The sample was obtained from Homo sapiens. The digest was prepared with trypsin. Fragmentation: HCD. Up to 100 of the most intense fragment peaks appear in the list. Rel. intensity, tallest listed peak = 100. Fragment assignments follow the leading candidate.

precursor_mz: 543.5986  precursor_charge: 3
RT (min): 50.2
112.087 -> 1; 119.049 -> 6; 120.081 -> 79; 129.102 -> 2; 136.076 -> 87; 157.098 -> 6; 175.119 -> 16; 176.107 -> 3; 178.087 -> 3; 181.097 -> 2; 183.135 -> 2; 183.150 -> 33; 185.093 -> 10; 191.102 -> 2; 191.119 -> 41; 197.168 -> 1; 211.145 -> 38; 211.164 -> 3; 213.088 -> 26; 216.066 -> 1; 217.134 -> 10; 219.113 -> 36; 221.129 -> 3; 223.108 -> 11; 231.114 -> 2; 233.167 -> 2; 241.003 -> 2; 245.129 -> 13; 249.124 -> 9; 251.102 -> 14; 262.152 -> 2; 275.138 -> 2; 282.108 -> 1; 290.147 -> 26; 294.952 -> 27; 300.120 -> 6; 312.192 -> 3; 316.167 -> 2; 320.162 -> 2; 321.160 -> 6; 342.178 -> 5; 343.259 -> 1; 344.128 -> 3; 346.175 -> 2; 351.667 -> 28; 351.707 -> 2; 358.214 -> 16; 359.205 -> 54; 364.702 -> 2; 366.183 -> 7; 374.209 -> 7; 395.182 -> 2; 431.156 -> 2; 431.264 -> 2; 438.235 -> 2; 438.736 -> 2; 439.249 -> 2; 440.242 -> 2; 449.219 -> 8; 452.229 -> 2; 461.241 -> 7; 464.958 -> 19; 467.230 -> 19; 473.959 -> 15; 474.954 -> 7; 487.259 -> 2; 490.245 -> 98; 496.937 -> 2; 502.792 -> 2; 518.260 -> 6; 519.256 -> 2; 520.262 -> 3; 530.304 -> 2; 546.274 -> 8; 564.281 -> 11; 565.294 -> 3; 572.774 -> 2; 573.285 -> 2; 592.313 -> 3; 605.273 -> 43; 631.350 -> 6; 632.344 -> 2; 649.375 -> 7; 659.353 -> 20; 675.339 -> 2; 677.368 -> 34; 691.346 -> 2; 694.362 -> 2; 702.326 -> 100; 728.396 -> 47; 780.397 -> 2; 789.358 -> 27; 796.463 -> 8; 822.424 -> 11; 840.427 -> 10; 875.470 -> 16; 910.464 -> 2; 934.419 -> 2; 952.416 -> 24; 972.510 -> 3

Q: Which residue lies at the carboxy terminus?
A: Arginine (R).

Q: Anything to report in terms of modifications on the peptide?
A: No.

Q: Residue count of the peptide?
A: Number of residues: 14.

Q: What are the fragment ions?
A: 112.09: imm(R-NH3), 120.08: imm(F), 136.08: imm(Y), 157.10: internal SP-CO, 175.12: y1, 183.15: internal PI-CO, 185.09: internal SP, 191.12: a2, 211.15: internal PI, 213.09: internal PD, 219.11: b2, 221.13: internal FT-CO, 223.11: internal YS-CO, 231.11: internal FT-H2O, 249.12: internal FT, 251.10: internal YS, 262.15: y2, 282.11: internal SPD-H2O, 300.12: internal SPD, 312.19: internal TPI, 320.16: internal AFT, 342.18: y3-NH3, 344.13: internal PDM, 346.18: internal FTP, 351.67: y6^2+, 359.21: y3, 366.18: b3, 374.21: internal PIY, 395.18: y7^2+, 449.22: b4-H2O, 461.24: internal PIYS, 467.23: b4, 490.25: y4, 546.27: b5-H2O, 564.28: b5, 572.77: y10-H2O^2+, 605.27: y5, 649.38: a6, 659.35: b6-H2O, 677.37: b6, 702.33: y6, 789.36: y7, 822.42: b7-H2O, 840.43: b7, 934.42: y8-H2O, 952.42: y8

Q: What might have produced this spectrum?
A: FAFTPIYSPDMPSR, 99%

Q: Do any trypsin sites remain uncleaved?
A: There are none.